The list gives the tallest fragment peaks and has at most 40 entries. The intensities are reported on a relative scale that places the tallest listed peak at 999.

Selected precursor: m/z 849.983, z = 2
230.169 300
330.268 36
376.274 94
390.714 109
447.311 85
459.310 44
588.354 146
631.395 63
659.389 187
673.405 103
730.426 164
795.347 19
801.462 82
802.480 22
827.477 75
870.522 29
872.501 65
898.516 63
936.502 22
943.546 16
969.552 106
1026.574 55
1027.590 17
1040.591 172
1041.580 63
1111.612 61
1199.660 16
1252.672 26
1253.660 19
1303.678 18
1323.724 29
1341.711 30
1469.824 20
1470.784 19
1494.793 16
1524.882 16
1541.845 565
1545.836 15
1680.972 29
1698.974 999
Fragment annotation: y1 376.27 | y2 447.31 | y4 673.41 | y5 730.43 | y6 801.46 | y7 872.50 | y8 943.55 | y9 1040.59 | y12 1341.71 | b2 459.31 | b3 588.35 | b4 659.39 | b6 827.48 | b7 898.52 | b8 969.55 | b9 1026.57 | b11 1252.67 | a1 330.27 | a4 631.40 | a7 870.52 | p 1698.97 | tag ion 230.17
Assignment: K[+229.1629]TEAPAAAGPEAK[+229.1629] [90%]
Calculated mass: 1697.9718 Da | Matched intensity: 73% | Bonds covered: 11 of 12 | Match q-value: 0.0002 | Residues the ladder does not order: P10-E11

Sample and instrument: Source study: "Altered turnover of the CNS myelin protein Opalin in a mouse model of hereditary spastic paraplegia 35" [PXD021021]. Sample: Mus musculus. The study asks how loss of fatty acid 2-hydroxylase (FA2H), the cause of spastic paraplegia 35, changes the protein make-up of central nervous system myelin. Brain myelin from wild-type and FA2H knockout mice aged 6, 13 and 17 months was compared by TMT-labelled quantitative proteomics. Experimental condition: material: brain myelin; mixed conditions: wild type and FA2H knockout at 6, 13 and 17 months. Protease for the digest: trypsin. Measured on LTQ Orbitrap Velos. The software merged each recognised isotope cluster into one peak at charge 1.